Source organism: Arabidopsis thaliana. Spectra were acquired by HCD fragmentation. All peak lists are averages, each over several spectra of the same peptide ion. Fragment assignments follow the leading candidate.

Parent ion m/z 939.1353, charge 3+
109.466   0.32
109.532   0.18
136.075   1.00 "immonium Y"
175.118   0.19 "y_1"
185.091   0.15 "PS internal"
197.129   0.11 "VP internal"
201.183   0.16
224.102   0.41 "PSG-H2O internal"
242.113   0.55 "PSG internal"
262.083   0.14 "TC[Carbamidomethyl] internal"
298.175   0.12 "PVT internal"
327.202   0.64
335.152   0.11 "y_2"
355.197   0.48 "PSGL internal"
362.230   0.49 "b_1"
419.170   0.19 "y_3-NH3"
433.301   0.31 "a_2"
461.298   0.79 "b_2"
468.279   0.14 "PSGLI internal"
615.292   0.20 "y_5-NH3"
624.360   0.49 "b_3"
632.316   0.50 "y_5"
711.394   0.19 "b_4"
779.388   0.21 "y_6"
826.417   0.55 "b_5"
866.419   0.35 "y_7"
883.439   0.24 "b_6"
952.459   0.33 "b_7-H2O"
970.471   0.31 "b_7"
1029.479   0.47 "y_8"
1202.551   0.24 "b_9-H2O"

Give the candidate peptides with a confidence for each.
[iTRAQ8plex]-GVYSDGSYSVPSGLIYSFPVTC[Carbamidomethyl]R
Probability correct: 99%
Other contenders: -

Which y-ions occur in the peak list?
y1, y2, y5, y6, y7 and y8.

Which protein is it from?
Malate dehydrogenase 1, cytoplasmic (MDH1, P93819), residues 271 to 293.